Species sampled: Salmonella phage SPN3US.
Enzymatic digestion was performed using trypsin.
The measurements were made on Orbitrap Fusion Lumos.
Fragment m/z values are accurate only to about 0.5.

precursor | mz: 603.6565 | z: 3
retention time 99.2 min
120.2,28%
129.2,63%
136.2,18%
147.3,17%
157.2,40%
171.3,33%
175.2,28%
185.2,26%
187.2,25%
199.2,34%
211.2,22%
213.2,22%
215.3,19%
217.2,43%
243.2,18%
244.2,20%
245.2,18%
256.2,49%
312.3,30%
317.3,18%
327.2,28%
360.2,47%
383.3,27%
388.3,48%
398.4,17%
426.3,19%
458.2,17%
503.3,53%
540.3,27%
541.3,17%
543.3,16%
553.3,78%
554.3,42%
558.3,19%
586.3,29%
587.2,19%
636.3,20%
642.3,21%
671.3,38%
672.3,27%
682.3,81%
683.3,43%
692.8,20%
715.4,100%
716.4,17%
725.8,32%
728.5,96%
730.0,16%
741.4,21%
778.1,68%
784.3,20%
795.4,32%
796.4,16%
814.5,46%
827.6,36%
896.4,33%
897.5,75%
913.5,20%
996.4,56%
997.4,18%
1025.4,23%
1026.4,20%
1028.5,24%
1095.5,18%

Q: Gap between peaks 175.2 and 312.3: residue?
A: Between the peaks lies a gap of 137.1, matching histidine (H), for which the residue mass is 137.1.

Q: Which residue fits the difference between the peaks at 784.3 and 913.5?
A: Gap of 129.2 observed, consistent with residue mass 129.0 for glutamate (E).

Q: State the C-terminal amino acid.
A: That is arginine (R).

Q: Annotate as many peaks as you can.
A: y6 = 682.3; y5 = 553.3; b3 = 360.2; y6 13C = 683.3; a2 = 217.2; b6 = 671.3; y8 = 896.4; y13++ = 725.8; y7 = 795.4; y2 = 312.3; y1 = 175.2; imm. F = 120.2; b5-H2O = 540.3; y3 = 383.3; y9 = 1025.4; b8 = 913.5; b7 = 784.3; b5 = 558.3; y7++ = 398.4; y7 13C = 796.4

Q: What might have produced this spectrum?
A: PFDPTLLETLEGLAHR [99%]